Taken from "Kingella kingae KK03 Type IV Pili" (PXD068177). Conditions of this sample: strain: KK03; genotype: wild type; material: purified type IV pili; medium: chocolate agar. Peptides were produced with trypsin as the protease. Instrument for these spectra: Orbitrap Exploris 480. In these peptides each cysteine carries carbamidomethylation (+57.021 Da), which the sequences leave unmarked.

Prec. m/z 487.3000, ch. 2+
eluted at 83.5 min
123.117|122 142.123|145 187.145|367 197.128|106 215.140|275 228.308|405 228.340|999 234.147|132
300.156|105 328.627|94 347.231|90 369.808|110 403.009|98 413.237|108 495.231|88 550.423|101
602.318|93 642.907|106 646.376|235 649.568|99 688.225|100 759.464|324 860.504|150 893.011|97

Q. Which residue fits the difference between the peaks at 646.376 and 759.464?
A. The observed gap, 113.088, agrees with the residue mass of leucine or isoleucine (L/I), 113.084.

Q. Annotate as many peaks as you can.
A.
234.147 → y2 +SK
347.231 → y3 +I
646.376 → y6 +ADI
759.464 → y7 +L
860.504 → y8 +T
215.140 → b2 +LT
197.128 → b2-H2O
187.145 → a2
300.156 → internal-LAD

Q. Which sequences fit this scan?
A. LTLADIISK
Confidence: secure

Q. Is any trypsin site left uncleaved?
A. None present.

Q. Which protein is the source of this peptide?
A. 2-oxoglutarate dehydrogenase E1 component (sucA, A0AAX2J4S2), residues 150 to 158.